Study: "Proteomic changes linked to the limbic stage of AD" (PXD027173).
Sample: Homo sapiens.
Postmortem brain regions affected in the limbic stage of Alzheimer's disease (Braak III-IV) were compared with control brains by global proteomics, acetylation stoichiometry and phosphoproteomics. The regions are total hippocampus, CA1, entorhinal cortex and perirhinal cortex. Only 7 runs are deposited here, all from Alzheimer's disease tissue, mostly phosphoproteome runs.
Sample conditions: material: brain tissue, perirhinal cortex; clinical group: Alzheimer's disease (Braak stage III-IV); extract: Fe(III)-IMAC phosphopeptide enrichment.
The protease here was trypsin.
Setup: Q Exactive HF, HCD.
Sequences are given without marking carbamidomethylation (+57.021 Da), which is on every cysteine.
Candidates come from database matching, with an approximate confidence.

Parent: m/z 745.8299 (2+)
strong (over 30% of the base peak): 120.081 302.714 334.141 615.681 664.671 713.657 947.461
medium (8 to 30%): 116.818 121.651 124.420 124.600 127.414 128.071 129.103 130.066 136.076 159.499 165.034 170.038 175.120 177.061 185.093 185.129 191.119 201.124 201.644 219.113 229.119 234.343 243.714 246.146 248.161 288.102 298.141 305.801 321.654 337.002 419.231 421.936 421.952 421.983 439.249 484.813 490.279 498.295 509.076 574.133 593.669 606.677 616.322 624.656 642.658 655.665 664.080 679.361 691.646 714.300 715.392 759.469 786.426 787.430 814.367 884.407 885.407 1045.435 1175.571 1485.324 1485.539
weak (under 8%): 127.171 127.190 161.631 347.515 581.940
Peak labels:
- y1 +R, 175.120
- y4 +PFA, 490.279
- y6 +GS[+79.9663], 714.300
- y8 +AV, 884.407
- b2 +FA, 219.113
- b3 +D, 334.141
- y6-H3PO4, 616.322
- y7-H3PO4, 715.392
- y8-H3PO4, 786.426
- a2, 191.119
- imm. F, 120.081
Candidate sequences:
1. FADLCAVGS[+79.9663]PFAR: 99%
Mods: phosphorylation on S9; Elemental formula: C63H96N17O21PS; Precursor error: +1.8 ppm; Matched intensity: 19%; Bond coverage: 6 of 12; Protein match: Voltage-dependent N-type calcium channel subunit alpha-1B (CACNA1B, Q00975); Protein positions: 438-450; Taxon: Homo sapiens; Observed mass: 1489.645 Da